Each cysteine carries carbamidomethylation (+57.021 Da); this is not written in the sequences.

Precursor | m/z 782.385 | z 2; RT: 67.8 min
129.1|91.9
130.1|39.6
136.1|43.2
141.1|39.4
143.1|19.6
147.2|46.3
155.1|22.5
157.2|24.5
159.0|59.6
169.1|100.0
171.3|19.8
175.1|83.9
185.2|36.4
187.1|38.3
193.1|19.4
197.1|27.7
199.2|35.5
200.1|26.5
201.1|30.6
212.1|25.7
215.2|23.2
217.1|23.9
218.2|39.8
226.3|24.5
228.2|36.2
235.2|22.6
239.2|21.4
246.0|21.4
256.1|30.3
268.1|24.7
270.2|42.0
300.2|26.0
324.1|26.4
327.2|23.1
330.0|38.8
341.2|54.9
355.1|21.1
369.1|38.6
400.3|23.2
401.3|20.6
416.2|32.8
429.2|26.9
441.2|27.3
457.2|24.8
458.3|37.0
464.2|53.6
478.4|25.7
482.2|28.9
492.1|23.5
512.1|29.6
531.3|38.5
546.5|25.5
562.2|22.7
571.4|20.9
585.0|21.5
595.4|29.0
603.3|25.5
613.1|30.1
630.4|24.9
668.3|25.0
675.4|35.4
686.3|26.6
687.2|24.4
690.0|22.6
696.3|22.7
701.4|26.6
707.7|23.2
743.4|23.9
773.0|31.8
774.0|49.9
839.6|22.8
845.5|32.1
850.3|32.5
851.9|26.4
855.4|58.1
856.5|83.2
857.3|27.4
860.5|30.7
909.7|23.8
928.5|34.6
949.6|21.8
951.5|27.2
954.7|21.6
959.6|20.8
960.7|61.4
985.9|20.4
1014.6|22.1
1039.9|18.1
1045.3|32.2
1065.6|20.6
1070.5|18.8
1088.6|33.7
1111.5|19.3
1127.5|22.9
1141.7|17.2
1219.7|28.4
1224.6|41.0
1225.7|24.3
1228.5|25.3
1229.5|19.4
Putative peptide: VSASMQDAVLNLCR
How sure: very strong
Lower-ranked matches: -
Modifications: only the fixed ones | Elemental formula: C63H110N20O22S2 | Matched intensity: 19% | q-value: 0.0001 | From protein: Formyl-CoA:oxalate CoA-transferase (frc, I7G1A9) | Position in protein: 221-234 | Order not shown by the fragments: V1-S2, A3-S4, A8-V9, N11-C13
Interpreted peaks: 175.1 [y_1+], 562.2 [y_4+], 675.4 [y_5+], 845.5 [y_7+], 960.7 [y_8+], 1088.6 [y_9+], 1219.7 [y_10+], 187.1 [b_2+], 157.2 [y_1-H2O+], 1070.5 [y_9-H2O+], 169.1 [b_2-H2O+], 327.2 [b_4-H2O+], 159.0 [a_2+], 773.0 [parent-H2O++]

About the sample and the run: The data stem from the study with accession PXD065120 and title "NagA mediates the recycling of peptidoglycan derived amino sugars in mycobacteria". This one is from Mycolicibacterium smegmatis. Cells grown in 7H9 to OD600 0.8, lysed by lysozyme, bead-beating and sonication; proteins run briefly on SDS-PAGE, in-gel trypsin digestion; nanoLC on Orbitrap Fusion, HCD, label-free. Experimental condition: material: whole cells; medium: Middlebrook 7H9; time: mid-exponential phase (OD600 0.8); genotype: wild type. Proteins were subjected to digestion with trypsin. Instrument = Orbitrap Fusion. Fragments were measured at unit resolution, so match them within 0.5 m/z.